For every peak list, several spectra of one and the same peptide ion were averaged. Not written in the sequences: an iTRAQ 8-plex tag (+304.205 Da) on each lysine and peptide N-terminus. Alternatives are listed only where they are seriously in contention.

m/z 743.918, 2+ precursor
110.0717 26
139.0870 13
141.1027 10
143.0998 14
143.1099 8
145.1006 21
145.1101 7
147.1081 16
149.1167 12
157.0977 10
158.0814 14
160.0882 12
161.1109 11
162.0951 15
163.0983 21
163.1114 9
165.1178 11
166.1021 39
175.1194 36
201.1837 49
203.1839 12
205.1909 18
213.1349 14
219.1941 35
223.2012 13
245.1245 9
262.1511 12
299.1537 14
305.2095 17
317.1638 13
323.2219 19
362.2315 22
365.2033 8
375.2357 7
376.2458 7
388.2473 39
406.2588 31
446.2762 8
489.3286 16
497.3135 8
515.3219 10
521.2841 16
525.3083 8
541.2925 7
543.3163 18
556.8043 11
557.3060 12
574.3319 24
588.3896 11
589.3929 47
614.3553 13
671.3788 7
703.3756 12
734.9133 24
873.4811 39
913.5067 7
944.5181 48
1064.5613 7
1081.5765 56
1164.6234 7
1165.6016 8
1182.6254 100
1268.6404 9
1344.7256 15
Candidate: THAGIEQAISR (99%)
Chemical formula: C56[13C]7H107N20[15N]O20
Backbone bonds with an ion: 10 of 10
Taxon: Escherichia coli
Explained peaks:
110.0717,immonium H
175.1194,y1
245.1245,y2-NH3
262.1511,y2
305.2095,intact tag
375.2357,y3
406.2588,b1
446.2762,y4
515.3219,a2
521.2841,b7++
525.3083,b2-H2O
541.2925,y10++
543.3163,b2
556.8043,b8++
557.3060,y5-NH3
574.3319,y5
614.3553,b3
671.3788,b4
703.3756,y6
734.9133,precursor-H2O++
873.4811,y8
913.5067,b6
944.5181,y9
1081.5765,y10

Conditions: Sample from Escherichia coli. These are HCD spectra.